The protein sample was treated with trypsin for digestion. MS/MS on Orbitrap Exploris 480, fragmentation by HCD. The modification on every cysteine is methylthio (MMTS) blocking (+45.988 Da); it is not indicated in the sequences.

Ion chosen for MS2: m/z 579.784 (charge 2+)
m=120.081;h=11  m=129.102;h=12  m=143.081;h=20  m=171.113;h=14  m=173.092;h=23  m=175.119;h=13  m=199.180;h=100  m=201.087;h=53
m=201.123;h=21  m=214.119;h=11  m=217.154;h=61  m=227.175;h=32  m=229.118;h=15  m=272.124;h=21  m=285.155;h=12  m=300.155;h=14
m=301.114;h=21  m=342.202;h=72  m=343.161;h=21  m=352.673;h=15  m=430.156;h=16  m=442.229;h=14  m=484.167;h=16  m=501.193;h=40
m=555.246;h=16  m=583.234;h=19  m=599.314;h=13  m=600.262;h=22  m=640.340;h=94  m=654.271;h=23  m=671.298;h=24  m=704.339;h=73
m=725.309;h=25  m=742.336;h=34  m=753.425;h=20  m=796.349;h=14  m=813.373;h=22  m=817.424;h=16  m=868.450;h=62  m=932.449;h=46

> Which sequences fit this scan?
AEDNAVAAAEVV
Estimated probability: 99%
Other contenders: none close

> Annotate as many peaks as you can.
ion	m/z
y2	217.15
b2	201.09
b5	501.19
b8	742.34
b8-17	725.31
b7	671.30
b7-17	654.27
a2	173.09
b9	813.37
b6	600.26
AAE internal	272.12
DNA internal	301.11
AAAE internal	343.16
b6-17	583.23
b4	430.16
b5-17	484.17
AEV internal	300.16
b9-17	796.35
NAV internal	285.16
AAA internal	214.12